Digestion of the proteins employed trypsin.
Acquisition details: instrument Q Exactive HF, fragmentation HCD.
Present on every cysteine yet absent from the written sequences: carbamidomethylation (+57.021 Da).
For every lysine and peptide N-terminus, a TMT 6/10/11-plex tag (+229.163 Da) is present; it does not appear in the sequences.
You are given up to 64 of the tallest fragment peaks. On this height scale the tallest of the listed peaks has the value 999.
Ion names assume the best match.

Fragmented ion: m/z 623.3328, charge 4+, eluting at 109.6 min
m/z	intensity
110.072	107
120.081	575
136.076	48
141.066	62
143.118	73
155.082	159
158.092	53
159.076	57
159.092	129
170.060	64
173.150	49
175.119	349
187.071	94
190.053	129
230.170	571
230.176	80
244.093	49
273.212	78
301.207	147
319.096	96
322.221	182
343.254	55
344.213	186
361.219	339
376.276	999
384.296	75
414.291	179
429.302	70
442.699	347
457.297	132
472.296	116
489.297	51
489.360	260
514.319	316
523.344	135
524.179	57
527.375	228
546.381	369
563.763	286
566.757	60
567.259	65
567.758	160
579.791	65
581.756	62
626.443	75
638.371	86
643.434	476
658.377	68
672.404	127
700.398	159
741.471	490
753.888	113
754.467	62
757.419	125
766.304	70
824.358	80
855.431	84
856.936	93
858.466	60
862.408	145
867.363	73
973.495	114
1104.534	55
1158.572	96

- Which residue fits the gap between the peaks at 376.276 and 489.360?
  The gap comes to 113.084. The residue that fits is leucine or isoleucine (L/I), residue mass 113.084.

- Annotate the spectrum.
  376.276 y1; 489.360 y2; 546.381 y3; 643.434 y4; 322.221 y4^2+; 344.213 b1; 457.297 b2; 514.319 b3; 700.398 b4; 757.419 b5; 858.466 b6; 973.495 b7; 1158.572 b9; 754.467 y5-H2O; 429.302 a2; 672.404 a4; 141.066 int. GT-H2O; 155.082 int. PG; 159.076 int. GT; 187.071 int. GE; 244.093 int. DQ; 120.081 Imm-F; 159.092 Imm-W; 230.170 cleaved tag

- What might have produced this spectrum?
  NIGWGTDQGIGGFGEEPGIK
Certainty: 99%

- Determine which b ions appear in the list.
  b1, b2, b3, b4, b5, b6, b7 and b9.